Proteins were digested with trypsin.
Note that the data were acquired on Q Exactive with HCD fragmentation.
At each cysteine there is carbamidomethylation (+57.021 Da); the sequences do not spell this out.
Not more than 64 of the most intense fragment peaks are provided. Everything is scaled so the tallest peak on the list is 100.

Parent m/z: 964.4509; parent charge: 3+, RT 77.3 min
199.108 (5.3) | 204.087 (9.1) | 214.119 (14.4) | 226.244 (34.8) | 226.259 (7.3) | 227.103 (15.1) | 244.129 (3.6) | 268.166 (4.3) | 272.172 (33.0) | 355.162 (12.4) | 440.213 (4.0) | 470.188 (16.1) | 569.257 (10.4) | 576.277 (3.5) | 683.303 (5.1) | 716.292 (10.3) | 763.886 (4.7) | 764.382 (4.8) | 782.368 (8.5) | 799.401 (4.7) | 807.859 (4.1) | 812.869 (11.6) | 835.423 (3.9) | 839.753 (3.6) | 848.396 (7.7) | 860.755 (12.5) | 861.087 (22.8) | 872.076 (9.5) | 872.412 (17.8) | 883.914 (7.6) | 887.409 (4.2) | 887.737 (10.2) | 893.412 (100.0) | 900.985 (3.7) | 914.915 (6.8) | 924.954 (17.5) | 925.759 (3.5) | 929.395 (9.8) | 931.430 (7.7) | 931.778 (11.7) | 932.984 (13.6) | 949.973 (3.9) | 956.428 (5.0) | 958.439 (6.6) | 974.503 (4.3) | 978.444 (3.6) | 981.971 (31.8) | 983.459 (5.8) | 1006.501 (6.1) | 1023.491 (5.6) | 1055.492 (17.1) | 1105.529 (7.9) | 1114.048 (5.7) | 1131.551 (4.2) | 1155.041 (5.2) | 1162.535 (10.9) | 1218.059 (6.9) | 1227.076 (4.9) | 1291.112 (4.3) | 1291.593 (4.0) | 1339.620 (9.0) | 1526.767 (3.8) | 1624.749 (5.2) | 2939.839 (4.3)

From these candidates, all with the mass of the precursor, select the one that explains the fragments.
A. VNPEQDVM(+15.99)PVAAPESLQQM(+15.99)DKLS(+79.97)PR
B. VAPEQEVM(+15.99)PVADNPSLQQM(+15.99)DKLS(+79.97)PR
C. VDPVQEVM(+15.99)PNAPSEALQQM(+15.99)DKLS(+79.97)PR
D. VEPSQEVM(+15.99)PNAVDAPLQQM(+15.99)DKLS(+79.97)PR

Answer: A

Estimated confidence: 95%
Lower-ranked matches: VNPEQDVM(+15.99)PVAAPES(+79.97)LQQM(+15.99)DKLSPR [5%]
Marked peaks (top candidate):
mz,ion
214.119,b2
268.166,internal-PVA
272.172,y2
355.162,internal-PEQ
440.213,b4
470.188,internal-PEQD
569.257,internal-PEQDV
683.303,b6
716.292,internal-PEQDVM(+15.99)
763.886,y13-H3PO4^2+
764.382,y13-H3PO4^2+ isotope
782.368,b7
799.401,y14-H3PO4^2+
812.869,y13^2+
848.396,y14^2+
883.914,y15^2+
893.412,y23^3+
929.395,b8
931.430,y24^3+
931.778,precursor-H3PO4^3+
932.984,y17-H3PO4^2+
949.973,y17-CH4SO^2+
958.439,precursor-H2O^3+
981.971,y17^2+
1006.501,y18-H3PO4^2+
1023.491,y18-CH4SO^2+
1055.492,y18^2+
1162.535,y20^2+
1218.059,b22-H2O^2+
1227.076,b22^2+
1291.112,y22^2+
1339.620,y23^2+
1526.767,y13-H3PO4
1624.749,y13